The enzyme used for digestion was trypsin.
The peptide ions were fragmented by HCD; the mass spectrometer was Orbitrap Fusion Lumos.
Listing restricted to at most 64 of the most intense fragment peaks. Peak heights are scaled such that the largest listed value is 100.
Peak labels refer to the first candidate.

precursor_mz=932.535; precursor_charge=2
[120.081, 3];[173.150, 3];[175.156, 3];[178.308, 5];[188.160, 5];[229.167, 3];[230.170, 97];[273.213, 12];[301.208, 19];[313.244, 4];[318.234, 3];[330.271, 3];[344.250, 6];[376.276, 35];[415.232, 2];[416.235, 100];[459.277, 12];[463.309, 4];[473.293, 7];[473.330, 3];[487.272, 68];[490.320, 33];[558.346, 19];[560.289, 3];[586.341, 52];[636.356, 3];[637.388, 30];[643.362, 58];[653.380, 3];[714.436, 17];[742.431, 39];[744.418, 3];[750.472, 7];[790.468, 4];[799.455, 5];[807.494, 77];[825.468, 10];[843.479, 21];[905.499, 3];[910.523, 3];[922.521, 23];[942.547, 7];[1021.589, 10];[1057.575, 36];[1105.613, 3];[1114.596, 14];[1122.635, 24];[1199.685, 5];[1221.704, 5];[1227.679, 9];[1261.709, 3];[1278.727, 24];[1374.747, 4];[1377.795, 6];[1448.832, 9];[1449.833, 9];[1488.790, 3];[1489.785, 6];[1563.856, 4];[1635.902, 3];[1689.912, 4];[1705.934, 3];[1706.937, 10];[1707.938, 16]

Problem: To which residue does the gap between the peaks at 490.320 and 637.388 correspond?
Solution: Between the peaks lies a gap of 147.068, matching phenylalanine (F), for which the residue mass is 147.068.

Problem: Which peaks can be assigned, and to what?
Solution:
- immonium F, 120.081
- whole tag, 230.170
- a1, 273.213
- b1, 301.208
- y1, 376.276
- b2, 416.235
- a3, 459.277
- y2-NH3, 473.293
- b3, 487.272
- y2, 490.320
- a4, 558.346
- b4, 586.341
- y3, 637.388
- b5, 643.362
- a6, 714.436
- b6, 742.431
- y4, 750.472
- y5-NH3, 790.468
- y5, 807.494
- b7-H2O, 825.468
- b7, 843.479
- y6-NH3, 905.499
- y6, 922.521
- b8, 942.547
- y7, 1021.589
- b9, 1057.575
- y8-NH3, 1105.613
- b10, 1114.596
- y8, 1122.635
- a11, 1199.685
- y9, 1221.704
- b11, 1227.679
- y10-NH3, 1261.709
- y10, 1278.727
- b12, 1374.747
- y11, 1377.795
- y12, 1448.832
- y12 13C, 1449.833
- b13, 1488.790
- y13, 1563.856

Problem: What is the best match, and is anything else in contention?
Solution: (tmt)-ADAVGVTVDGLFNK(tmt) (near certain, 99%)

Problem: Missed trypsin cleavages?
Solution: No missed cleavages.

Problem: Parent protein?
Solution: Protein PLASTID TRANSCRIPTIONALLY ACTIVE 16, chloroplastic (PTAC16, Q9STF2), residues 404 to 417 (other genes whose proteins hold it: 1).

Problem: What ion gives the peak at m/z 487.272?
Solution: What appears at m/z 487.272 is b3, namely the first 3 residues (ADA), charge 1+.